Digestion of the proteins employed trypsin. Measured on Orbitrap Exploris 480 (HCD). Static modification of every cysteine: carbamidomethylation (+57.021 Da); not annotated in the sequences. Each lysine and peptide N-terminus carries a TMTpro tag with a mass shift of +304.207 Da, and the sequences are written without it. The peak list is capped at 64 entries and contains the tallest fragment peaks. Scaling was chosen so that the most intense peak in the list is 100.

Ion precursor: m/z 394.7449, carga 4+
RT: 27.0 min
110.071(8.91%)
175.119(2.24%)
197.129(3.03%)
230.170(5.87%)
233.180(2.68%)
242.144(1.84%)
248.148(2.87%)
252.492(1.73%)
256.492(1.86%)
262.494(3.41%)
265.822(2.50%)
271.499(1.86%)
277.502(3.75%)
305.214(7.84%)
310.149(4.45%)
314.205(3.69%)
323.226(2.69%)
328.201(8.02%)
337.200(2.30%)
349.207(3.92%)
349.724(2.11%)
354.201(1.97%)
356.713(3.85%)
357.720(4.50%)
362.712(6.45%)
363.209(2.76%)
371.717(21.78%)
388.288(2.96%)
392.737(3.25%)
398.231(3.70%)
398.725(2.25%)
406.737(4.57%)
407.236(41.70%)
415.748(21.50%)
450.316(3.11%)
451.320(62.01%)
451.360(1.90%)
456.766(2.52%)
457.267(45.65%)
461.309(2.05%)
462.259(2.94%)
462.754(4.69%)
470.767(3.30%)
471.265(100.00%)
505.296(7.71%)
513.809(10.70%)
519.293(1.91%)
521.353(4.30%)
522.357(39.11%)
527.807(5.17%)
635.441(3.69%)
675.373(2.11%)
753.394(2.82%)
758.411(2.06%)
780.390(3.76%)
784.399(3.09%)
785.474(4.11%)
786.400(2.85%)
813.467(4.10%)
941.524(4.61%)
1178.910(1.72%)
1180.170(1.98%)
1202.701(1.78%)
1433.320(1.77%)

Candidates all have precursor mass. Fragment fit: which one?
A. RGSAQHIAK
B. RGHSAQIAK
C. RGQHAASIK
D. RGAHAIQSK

(B)

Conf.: very strong
Marked peaks:
mz,ion
471.265,b6^2
451.320,y1
407.236,b5^2
522.357,y2
371.717,b4^2
110.071,H immonium
328.201,b3^2
305.214,cleaved tag
362.712,b4-H2O^2
527.807,b7^2
462.754,b6-NH3^2
941.524,b6
785.474,a5
813.467,b5
398.231,b5-H2O^2
635.441,y3
462.259,b6-H2O^2
248.148,b4^3
398.725,b5-NH3^2
519.293,b7-NH3^2